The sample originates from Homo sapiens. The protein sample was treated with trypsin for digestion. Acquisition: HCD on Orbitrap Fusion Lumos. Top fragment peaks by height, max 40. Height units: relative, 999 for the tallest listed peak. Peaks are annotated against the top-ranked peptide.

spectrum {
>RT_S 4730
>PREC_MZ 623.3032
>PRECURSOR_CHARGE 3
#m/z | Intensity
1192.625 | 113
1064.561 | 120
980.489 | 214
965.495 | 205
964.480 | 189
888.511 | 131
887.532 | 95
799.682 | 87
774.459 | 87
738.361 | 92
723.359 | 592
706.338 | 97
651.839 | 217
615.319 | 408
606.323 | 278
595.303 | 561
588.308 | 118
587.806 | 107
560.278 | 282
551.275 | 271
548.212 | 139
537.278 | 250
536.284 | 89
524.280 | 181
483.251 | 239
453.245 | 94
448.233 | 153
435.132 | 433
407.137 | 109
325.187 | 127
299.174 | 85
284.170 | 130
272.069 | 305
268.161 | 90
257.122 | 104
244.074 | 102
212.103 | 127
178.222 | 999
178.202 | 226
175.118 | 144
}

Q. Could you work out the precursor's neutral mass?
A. 1866.888 Da; that is (m/z − 1.00728) times 3.

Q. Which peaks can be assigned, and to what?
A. y1 +R at 175.118, y3 +C[Carbamidomethyl]I at 448.233, y4 +F at 595.303, y5 +Q at 723.359, y6 +K[GG] at 965.495, y6 2+ at 483.251, y7 +V at 1064.561, y8 +Q at 1192.625, b2 +[Gln->pyro-Glu]-QC[Carbamidomethyl] at 272.069, b3 +Y at 435.132, b4 +L at 548.212, y5-NH3 at 706.338, a2 at 244.074, a3 at 407.137, QQ internal at 257.122

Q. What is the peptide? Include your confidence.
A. [Gln->pyro-Glu]-QC[Carbamidomethyl]YLQQVK[GG]QFC[Carbamidomethyl]IR, 99%

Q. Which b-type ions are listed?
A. b2, b3 and b4.

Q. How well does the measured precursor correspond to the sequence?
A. A theoretical m/z of 623.3029 puts the error at +0.5 ppm.